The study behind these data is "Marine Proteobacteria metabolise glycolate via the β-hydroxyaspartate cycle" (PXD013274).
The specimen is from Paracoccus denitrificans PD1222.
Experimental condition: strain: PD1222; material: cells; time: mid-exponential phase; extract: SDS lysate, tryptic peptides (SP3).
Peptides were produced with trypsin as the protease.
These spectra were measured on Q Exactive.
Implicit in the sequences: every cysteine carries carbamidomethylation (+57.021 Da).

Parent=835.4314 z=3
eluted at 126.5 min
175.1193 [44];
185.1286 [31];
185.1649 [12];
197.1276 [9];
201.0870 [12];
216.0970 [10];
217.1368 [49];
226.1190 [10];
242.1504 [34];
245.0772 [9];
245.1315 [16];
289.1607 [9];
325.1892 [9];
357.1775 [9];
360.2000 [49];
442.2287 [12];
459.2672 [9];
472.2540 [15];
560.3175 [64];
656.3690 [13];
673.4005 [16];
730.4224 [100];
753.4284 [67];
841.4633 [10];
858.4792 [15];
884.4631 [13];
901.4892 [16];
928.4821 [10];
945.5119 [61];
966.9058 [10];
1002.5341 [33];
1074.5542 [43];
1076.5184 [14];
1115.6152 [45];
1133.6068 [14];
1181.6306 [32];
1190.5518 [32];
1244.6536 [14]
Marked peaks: y1 (175.1193); y2 (289.1607); y3 (360.2000); y4 (459.2672); y5 (560.3175); y6 (673.4005); y7 (730.4224); y8 (858.4792); y9 (945.5119); y10 (1074.5542); y12 (1244.6536); b11 (1076.5184); y6-NH3 (656.3690); y9-NH3 (928.4821); a2 (185.1649); internal IA (185.1286); internal SQ (216.0970); internal ML-CO (217.1368); internal IAG (242.1504); internal ML (245.1315); internal LDGA (357.1775)
Likeliest peptide: LVGDMLDGAGFIAGLESQGITVANR, 0.99
Elemental formula: C108H178N30O36S
Error: -0.7 ppm
Share of listed intensity explained: 64%
Species: Paracoccus denitrificans
Measured neutral mass: 2503.272 Da
Residues whose order the peaks leave open: L1-F11, I12-A13, G14-L15